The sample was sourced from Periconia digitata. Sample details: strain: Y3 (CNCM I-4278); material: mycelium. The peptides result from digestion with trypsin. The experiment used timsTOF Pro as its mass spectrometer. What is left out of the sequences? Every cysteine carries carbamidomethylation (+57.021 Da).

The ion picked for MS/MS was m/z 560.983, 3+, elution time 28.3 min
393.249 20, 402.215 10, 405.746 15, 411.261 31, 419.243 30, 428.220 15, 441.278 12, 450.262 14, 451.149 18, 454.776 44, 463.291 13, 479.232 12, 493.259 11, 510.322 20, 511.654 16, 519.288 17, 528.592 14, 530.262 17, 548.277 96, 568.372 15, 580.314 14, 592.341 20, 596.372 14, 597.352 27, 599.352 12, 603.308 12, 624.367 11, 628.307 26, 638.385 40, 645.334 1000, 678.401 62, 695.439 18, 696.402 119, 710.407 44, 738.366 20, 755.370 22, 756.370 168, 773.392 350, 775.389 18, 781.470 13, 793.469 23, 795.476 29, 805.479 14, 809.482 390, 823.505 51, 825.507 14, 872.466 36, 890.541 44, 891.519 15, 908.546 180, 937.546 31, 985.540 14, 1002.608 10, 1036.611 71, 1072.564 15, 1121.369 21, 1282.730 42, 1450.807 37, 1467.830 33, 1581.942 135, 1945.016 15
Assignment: VNGKPLSLVQPEMLR (confidence 99%)
Modifications: none
Intensity explained: 79%
Precursor neutral mass: 1679.927 Da
Peak annotations: y3+ +MLR 419.24, y4+ +E 548.28, y5+ +P 645.33, y6+ +Q 773.39, y7+ +V 872.47, y8+ +L 985.54, y9+ +S 1072.56, y11+ +PL 1282.73, y13+ +GK 1467.83, b7+ 696.40, b8+ +L 809.48, b9+ +V 908.55, b9++ 454.78, b10+ +Q 1036.61, y3-NH3+ 402.22, y4-H2O+ 530.26, y5-NH3+ 628.31, y6-H2O+ 755.37, y6-NH3+ 756.37, y7-NH3++ 428.22, y13-NH3+ 1450.81, b6-NH3+ 592.34, b7-H2O+ 678.40, b9-H2O+ 890.54, b9-NH3+ 891.52, int PLSLV 510.32, int PLSLVQ 638.39